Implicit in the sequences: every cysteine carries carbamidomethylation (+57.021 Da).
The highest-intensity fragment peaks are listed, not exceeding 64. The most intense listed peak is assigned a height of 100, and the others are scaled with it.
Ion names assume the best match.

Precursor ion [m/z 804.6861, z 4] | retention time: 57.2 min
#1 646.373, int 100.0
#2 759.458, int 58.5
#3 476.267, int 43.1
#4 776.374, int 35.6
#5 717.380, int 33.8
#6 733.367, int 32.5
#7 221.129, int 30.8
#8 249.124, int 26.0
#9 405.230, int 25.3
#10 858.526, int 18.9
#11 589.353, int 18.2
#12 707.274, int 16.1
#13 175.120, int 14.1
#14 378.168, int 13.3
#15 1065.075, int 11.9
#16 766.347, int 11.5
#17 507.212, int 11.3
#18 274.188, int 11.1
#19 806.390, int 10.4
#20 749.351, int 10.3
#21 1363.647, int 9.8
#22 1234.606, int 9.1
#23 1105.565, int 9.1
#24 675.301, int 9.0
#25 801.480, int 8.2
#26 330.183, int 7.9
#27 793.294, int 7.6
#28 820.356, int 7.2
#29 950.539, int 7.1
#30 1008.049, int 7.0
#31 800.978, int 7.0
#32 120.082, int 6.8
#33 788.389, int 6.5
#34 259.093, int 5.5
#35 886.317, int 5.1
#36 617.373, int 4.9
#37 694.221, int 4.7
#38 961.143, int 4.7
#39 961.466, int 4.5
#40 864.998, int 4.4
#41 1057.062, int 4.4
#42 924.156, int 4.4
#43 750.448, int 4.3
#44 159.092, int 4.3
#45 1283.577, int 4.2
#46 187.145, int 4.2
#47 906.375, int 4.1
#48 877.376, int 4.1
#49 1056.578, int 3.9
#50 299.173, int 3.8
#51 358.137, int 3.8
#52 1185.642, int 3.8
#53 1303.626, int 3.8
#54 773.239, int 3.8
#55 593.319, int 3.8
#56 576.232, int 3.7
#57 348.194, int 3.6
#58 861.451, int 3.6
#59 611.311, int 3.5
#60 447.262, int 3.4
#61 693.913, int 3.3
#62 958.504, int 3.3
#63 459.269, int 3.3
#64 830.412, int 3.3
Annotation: 120.08 immonium F; 159.09 immonium W; 175.12 y1; 330.18 b3-H2O; 348.19 b3; 447.26 b4; 617.37 b6; 693.91 y11^2; 750.45 y12^2; 800.98 y13^2; 801.48 y13^2 13C; 865.00 y14^2; 950.54 y16^2; 1008.05 y17^2; 1056.58 y18-NH3^2; 1065.08 y18^2
Leading candidate: FSLVGIGGQDLNDGNQTLTLALVWQLMRR
Confidence in the match: 0.90
PTMs: none
Theoretical neutral mass: 3214.6921 Da
Precursor error: +7.2 ppm
Bond coverage: 11 of 28
Protein: Plastin-3 (PLS3, P13797)
Measured neutral mass: 3214.715 Da

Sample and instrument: Biological source: Homo sapiens. Digestion was done with trypsin. Fragmented using HCD.